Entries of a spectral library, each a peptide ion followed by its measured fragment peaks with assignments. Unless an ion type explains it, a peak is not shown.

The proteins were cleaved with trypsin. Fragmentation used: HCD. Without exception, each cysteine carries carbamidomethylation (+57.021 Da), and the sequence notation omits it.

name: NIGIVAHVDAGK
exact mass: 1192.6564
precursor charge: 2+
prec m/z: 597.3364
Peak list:
110.071|59 <immonium H>
129.102|82 <y1-H2O>
147.113|91 <y1>
186.124|96 <y2-H2O>
200.139|1000 <a2>
204.134|93 <y2>
228.134|469 <b2>
275.171|144 <y3>
285.155|279 <b3>
308.171|68 <int(VAH)>
390.198|93 <y4>
398.239|71 <b4>
483.772|167 <y10^2>
489.266|110 <y5>
540.314|42 <y11^2>
626.325|213 <y6>
697.362|307 <y7>
796.430|513 <y8>
909.513|118 <y9>
919.498|43 <b9>
948.522|78 <y10-H2O>
966.534|947 <y10>
Assignment confidence: secure, 99%

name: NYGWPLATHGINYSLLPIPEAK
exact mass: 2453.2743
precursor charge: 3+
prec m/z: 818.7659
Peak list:
159.092|191 <immonium W>
183.149|92 <int(PL-CO)>
211.144|122 <int(PL)>
218.150|254 <y2>
227.103|70 <int(PE)>
244.108|60 <int(GW)>
250.119|659 <a2>
261.087|86 <b2-NH3>
278.113|696 <b2>
298.140|101 <int(PEA)>
318.108|66 <b3-NH3>
335.135|552 <b3>
426.235|44 <y4-H2O>
444.245|1000 <y4>
493.220|114 <a4>
520.288|68 <int(PLATH)>
521.214|77 <b4>
577.309|43 <int(PLATHG)>
654.382|630 <y6>
767.466|151 <y7>
776.431|49 <y14^2>
826.954|43 <y15^2>
880.550|50 <y8>
958.535|44 <y18-H2O^2>
959.032|58 <y18-NH3^2>
967.541|508 <y18^2>
968.042|767 <y18^2 iso1>
1060.581|48 <y19^2>
1089.091|171 <y20^2>
1130.645|46 <y10>
1244.688|97 <y11>
1414.793|166 <y13>
1551.851|66 <y14>
1652.899|48 <y15>
Assignment confidence: secure, 98%

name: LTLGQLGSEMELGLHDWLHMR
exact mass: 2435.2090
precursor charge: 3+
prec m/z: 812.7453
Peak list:
175.119|283 <y1>
187.144|628 <a2>
197.128|385 <b2-H2O>
215.139|732 <b2>
443.218|347 <y3>
742.379|450 <y5>
877.408|308 <y14^2>
905.921|1000 <y15^2>
962.461|694 <y16^2>
994.466|612 <y7>
1055.003|713 <y18^2>
1111.546|284 <y19^2>
1112.046|424 <y19^2 iso1>
1164.573|712 <y9>
1277.652|395 <y10>
Assignment confidence: secure, 99%

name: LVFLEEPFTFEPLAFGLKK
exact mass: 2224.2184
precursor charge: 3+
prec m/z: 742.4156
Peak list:
185.165|862 <a2>
213.159|476 <b2>
215.139|85 <int(LE-CO)>
217.133|103 <int(PF-CO)>
233.165|322 <int(FL-CO)>
243.134|99 <int(LE)>
245.128|93 <int(PF)>
249.123|73 <int(FT)>
259.092|97 <int(EE)>
261.160|219 <int(FL)>
328.165|92 <int(PFT-H2O)>
346.176|136 <int(PFT)>
360.228|213 <b3>
372.176|74 <int(LEE)>
390.202|186 <int(FLE)>
437.281|125 <y8^2>
445.314|138 <y4>
519.244|133 <int(FLEE)>
592.382|143 <y5>
622.287|140 <int(PFTFE)>
625.861|59 <y11^2>
663.418|109 <y6>
731.397|61 <b6>
738.916|93 <y13-H2O^2>
739.418|107 <y13-H2O^2 iso1>
747.921|617 <y13^2>
776.502|54 <y7>
803.436|137 <y14-H2O^2>
812.442|83 <y14^2>
867.957|64 <y15-H2O^2>
868.458|92 <y15-H2O^2 iso1>
873.555|1000 <y8>
876.962|75 <y15^2>
877.464|112 <y15^2 iso1>
933.502|79 <y16^2>
934.006|103 <y16^2 iso1>
984.587|72 <y9-H2O>
1002.596|263 <y9>
1007.041|145 <y17^2>
1007.540|210 <y17^2 iso1>
1149.664|358 <y10>
1250.711|325 <y11>
1397.778|100 <y12>
1398.781|103 <y12 iso1>
1494.831|515 <y13>
1623.870|69 <y14>
Assignment confidence: secure, 99%

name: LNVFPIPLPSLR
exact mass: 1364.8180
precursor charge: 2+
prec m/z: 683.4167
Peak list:
120.081|33 <immonium F>
175.119|23 <y1>
183.112|16 <int(SL-H2O)>
183.149|51 <int(PI-CO)>
200.139|17 <a2>
201.123|10 <int(SL)>
211.107|33 <b2-NH3>
211.144|35 <int(PI)>
214.118|19 <int(NV)>
228.134|445 <b2>
245.128|18 <int(FP)>
299.207|17 <a3>
327.202|308 <b3>
341.716|26 <y6^2>
358.212|16 <y3-NH3>
361.187|23 <int(NVF)>
446.276|30 <a4>
446.784|11 <y8^2>
455.262|11 <y4-NH3>
472.287|50 <y4>
474.271|18 <b4>
520.316|29 <y9^2>
571.324|11 <b5>
665.397|14 <y6-NH3>
795.508|42 <y7>
875.533|14 <y8-NH3>
892.560|1000 <y8>
1039.628|205 <y9>
1138.696|58 <y10>
Assignment confidence: secure, 99%